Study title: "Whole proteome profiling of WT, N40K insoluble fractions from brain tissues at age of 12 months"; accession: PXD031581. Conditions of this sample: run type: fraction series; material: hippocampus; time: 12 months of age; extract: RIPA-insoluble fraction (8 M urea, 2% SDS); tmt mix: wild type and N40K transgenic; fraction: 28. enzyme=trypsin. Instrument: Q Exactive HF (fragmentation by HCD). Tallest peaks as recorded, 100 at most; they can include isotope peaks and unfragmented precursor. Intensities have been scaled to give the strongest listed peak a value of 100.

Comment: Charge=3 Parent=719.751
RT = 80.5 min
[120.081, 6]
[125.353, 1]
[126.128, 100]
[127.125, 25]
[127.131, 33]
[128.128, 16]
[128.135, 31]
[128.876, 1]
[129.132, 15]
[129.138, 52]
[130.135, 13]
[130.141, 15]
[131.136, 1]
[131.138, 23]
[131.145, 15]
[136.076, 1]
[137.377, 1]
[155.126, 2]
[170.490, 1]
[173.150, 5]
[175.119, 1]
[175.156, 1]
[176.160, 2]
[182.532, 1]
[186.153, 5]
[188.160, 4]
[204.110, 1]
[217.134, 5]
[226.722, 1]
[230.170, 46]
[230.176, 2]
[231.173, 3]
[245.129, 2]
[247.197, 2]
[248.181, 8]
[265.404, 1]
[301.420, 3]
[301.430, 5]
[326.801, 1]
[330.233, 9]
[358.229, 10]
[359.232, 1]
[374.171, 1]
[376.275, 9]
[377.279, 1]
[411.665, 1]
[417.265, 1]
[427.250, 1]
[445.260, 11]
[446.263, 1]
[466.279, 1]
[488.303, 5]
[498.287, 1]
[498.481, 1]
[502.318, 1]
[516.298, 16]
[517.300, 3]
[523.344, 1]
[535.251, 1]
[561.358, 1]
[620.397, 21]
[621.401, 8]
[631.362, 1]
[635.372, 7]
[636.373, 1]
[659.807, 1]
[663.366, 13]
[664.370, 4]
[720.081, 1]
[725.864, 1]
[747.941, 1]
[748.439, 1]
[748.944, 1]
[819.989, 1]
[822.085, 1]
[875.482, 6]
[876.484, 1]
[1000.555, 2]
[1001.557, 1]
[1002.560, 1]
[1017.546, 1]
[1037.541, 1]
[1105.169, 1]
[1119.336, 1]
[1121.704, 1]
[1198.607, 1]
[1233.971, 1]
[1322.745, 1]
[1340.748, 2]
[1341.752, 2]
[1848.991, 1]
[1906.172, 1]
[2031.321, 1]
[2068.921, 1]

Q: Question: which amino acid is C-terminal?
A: That is lysine (K).

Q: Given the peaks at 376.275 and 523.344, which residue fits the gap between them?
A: Difference 147.069, in line with phenylalanine (F) (residue mass 147.068).

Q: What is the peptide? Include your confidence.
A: [+229.1629]-QSAFPFESGK[+229.1629]PFK[+229.1629] 0.99

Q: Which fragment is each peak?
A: 120.081 Imm-F | 126.128 reporter | 127.125 reporter | 127.131 reporter | 128.128 reporter | 128.135 reporter | 129.132 reporter | 129.138 reporter | 130.135 reporter | 130.141 reporter | 131.136 reporter | 131.138 reporter | 131.145 reporter | 217.134 int FP-CO | 230.170 tag ion | 231.173 tag ion+i | 245.129 int FP | 330.233 a1 | 358.229 b1 | 359.232 b1+i | 374.171 int PFE | 376.275 y1 | 377.279 y1+i | 417.265 a2 | 427.250 b2-H2O | 445.260 b2 | 446.263 b2+i | 488.303 a3 | 498.287 b3-H2O | 502.318 int SGK[+229.1629] | 516.298 b3 | 517.300 b3+i | 523.344 y2 | 561.358 y6^2 | 620.397 y3 | 621.401 y3+i | 631.362 int ESGK[+229.1629] | 635.372 a4 | 636.373 a4+i | 663.366 b4 | 664.370 b4+i | 747.941 y9^2 | 748.439 y9^2+i | 748.944 y9^2+2i | 875.482 int PFESGK[+229.1629] | 876.484 int PFESGK[+229.1629]+i | 1121.704 y6

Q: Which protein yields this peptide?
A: Galectin-3 (Lgals3, P16110), residues 201 to 213.

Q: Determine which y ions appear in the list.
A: y1, y2, y3, y6 and y9.

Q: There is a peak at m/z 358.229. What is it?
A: That peak, m/z 358.229, is b1: the first residue (Q), charge 1+.